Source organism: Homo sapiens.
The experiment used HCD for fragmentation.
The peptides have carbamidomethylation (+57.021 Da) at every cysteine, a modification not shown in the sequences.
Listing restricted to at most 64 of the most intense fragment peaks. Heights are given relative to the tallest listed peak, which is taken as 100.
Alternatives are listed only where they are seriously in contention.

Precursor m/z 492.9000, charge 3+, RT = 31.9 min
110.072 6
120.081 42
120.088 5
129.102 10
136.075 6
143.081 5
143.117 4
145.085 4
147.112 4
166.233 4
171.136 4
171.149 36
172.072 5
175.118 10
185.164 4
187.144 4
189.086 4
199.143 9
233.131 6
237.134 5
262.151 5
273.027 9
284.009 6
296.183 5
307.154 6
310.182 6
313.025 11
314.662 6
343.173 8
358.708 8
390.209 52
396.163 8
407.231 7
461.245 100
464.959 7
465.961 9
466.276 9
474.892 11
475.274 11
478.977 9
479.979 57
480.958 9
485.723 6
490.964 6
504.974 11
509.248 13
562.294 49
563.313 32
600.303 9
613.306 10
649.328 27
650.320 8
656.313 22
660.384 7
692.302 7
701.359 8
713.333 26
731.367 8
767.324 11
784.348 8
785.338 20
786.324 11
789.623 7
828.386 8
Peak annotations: 175.118: y1; 262.151: y2; 390.209: y3; 461.245: y4; 562.294: y5; 649.328: y6; 396.163: b5; 509.248: b6; 656.313: b7; 713.333: b8; 189.086: int. ST; 110.072: Imm-H; 120.081: Imm-F
Best hit: GGSHGLFGN[Deamidated]STAQSR, moderate; GGSHGLFGNSTAQSR via the M+1 peak, very weak
Either deamidation, or the instrument picked a heavier isotope.
Protein match: Trinucleotide repeat-containing gene 6B protein (TNRC6B, Q9UPQ9)